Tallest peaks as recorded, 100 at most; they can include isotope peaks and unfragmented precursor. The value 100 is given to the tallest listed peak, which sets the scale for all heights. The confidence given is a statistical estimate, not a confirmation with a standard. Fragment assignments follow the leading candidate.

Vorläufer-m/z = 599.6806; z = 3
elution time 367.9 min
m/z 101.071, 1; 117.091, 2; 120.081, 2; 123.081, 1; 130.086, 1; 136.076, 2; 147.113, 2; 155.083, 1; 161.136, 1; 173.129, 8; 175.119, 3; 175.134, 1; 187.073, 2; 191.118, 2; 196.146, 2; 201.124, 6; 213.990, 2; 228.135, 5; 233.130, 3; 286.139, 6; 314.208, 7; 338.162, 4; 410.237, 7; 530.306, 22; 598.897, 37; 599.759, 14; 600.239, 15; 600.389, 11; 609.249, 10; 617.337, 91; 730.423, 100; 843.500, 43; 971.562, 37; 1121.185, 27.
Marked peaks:
175.119	y1+ +R
530.306	y5+
617.337	y6+ +S
730.423	y7+ +L
843.500	y8+ +L
971.562	y9+ +Q
201.124	b2+ +SL
314.208	b3+ +L
173.129	a2+
187.073	internal DA
228.135	internal VQ
286.139	internal VDA
101.071	immonium Q
Shortlist:
1) SLLVDAVQQLLSGANLR: 99%
Modifications: none | Theoretical neutral mass: 1796.0156 Da | Mass error: +2.4 ppm | Backbone bonds with an ion: 8 of 16 | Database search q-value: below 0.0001 | Protein: Uncharacterized protein (BN1205_031710, B9QND3) | Residues: 474-490 | Taxon: Toxoplasma gondii

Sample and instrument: Species listed for the study: Homo sapiens and Toxoplasma gondii RH. Experimental condition: strain: RH AP2XII-1 mAID / AP2XI-2 mAID; material: infected human foreskin fibroblast cells; genotype: AP2XII-1 and AP2XI-2 conditional double knockdown (auxin-inducible degron); treatment: indole-3-acetic acid (AP2 depletion); time: 48 h; medium: DMEM with 10% fetal bovine serum. The protein sample was treated with trypsin for digestion. Mass spectrometer used: Q Exactive HF.